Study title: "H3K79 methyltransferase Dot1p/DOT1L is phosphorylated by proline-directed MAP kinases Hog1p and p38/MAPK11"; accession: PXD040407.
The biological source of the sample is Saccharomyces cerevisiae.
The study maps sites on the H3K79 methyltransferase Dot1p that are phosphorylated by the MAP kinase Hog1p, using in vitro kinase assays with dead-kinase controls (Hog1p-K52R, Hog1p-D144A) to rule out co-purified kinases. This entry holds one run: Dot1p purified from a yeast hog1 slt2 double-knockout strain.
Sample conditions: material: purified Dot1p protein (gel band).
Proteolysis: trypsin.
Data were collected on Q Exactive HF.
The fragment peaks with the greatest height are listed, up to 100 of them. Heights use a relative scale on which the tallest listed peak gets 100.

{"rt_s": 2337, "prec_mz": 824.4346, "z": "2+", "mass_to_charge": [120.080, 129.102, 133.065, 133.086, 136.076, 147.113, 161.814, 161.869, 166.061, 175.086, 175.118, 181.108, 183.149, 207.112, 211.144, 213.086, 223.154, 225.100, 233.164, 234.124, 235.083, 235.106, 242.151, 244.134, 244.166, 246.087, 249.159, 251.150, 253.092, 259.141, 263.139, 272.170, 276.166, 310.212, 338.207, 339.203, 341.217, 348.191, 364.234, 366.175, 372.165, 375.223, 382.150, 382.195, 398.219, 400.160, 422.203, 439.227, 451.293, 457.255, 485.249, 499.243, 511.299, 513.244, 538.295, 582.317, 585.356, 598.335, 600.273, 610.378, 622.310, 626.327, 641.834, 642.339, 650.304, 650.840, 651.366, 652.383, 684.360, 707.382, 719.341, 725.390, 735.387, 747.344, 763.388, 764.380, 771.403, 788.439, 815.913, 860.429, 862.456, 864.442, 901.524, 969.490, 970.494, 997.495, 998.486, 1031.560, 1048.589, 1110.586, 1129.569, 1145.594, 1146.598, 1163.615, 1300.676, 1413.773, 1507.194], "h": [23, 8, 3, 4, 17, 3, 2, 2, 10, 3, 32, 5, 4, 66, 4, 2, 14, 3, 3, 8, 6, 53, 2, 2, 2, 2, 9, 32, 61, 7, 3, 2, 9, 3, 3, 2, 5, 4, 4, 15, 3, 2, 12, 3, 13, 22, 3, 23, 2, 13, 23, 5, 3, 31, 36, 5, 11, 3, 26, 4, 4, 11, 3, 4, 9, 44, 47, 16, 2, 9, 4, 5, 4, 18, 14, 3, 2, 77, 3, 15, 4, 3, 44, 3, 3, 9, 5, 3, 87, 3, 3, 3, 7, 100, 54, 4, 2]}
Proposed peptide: SFIHDFLHIVYTR [firm, 99%]
PTMs: none
Molecular formula: C79H114N20O19
Mass error: -1.4 ppm
Intensity explained: 78%
From protein: Histone-lysine N-methyltransferase, H3 lysine-79 specific (DOT1, Q04089)
Taxon: Saccharomyces cerevisiae
Neutral mass: 1646.855 Da
Residues the ladder does not order: S1-F2
Fragment ions: {"y9": 1163.62, "y8": 1048.59, "y6": 788.44, "a2": 207.11, "int. HD": 253.09, "y10": 1300.68, "b2": 235.11, "y7": 901.52, "y10 2+": 650.84, "y4": 538.30, "y1": 175.12, "int. IH": 251.15, "int. FIHD": 513.24, "b5": 600.27, "imm. F": 120.08, "y3": 439.23, "b4": 485.25, "int. HDF": 400.16, "b6": 747.34, "imm. Y": 136.08, "b7": 860.43, "int. IHD": 366.18, "int. IH-CO": 223.15, "a4": 457.26, "int. FIH": 398.22, "b8": 997.50, "y11 2+": 707.38, "y2": 276.17, "y9-NH3": 1146.60, "y2-NH3": 259.14, "b8 2+": 499.24, "y9 2+": 582.32, "int. LHI": 364.23, "y10-H2O 2+ isotope": 642.34, "b3": 348.19, "y3-NH3": 422.20, "int. HD-CO": 225.10, "y10-H2O 2+": 641.83, "a8 isotope": 970.49, "int. FLHI": 511.30, "precursor-NH3 2+": 815.91, "a8": 969.49, "y8-NH3": 1031.56, "int. VY": 263.14}